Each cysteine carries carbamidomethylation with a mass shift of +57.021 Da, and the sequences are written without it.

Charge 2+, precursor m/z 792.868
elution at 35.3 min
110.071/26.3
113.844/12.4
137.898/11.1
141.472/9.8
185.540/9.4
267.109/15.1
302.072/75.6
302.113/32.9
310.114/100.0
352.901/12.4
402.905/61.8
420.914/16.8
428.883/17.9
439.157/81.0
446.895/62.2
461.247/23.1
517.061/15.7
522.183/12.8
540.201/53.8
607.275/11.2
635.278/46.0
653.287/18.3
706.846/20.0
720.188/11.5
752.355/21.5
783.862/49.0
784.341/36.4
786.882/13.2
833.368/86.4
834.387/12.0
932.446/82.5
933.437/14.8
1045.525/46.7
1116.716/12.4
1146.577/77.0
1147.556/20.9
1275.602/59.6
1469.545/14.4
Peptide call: DGHETLVNEEGSAAR
Posterior probability: 99%
Modifications: none | Calculated monoisotopic mass: 1583.7176 Da | Bond coverage: 7 of 14 | Order not shown by the fragments: D1-G2, N8-E10, G11-R15
Ion assignments: 310.114 [b3], 833.368 [y8], 932.446 [y9], 439.157 [b4], 1146.577 [y11], 1275.602 [y12], 540.201 [b5], 783.862 [p-H2O^2], 1045.525 [y10], 635.278 [b6-H2O], 784.341 [p-NH3^2], 110.071 [imm H], 461.247 [y5], 752.355 [b7], 706.846 [y13^2], 653.287 [b6], 267.109 [int HE]

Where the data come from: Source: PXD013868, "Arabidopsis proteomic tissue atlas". The sample was obtained from Arabidopsis thaliana. The sample: strain: Columbia-0; genotype: wild type. Protein digestion was performed with trypsin. The mass spectrometer used was Q Exactive HF, with HCD as the fragmentation method.